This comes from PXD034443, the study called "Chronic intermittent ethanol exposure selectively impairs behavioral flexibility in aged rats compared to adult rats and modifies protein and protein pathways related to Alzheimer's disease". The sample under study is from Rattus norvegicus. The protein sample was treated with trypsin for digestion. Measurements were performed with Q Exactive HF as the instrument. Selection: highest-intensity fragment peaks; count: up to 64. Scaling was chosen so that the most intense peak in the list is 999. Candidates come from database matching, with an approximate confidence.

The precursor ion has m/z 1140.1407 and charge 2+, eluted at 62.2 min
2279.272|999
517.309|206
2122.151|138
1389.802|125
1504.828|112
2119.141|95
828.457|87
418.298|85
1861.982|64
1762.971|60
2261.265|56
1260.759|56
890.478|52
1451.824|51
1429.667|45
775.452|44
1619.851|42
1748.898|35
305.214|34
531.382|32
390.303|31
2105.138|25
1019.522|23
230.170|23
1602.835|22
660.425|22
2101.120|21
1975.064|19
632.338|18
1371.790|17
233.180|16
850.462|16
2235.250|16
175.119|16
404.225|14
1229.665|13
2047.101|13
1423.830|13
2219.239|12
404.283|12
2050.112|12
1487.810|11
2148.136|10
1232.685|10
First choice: [TMTpro]-IIEDDEK[TMTpro]PVDLTAGR
P(correct): 99%
Mods: a TMTpro tag on the N-terminus and a TMTpro tag on K7; Calculated mass: 2278.2666 Da; Mass error: +0.1 ppm; Cleavages seen: 11 of 14; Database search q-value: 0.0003; Protein: Protein piccolo (Pclo, Q9JKS6); Location: 2867-2881; Order not shown by the fragments: P8-V9, T12-G14
Peaks accounted for:
- 175.119: y1
- 404.225: y4
- 517.309: y5
- 632.338: y6
- 828.457: y8
- 1260.759: y9
- 1389.802: y10
- 1504.828: y11
- 1619.851: y12
- 1748.898: y13
- 1861.982: y14
- 418.298: b1
- 531.382: b2
- 660.425: b3
- 775.452: b4
- 890.478: b5
- 1019.522: b6
- 1451.824: b7
- 1762.971: b10
- 1371.790: y10-H2O
- 1487.810: y11-NH3
- 1602.835: y12-NH3
- 390.303: a1
- 1423.830: a7
- 2279.272: p
- 305.214: tag ion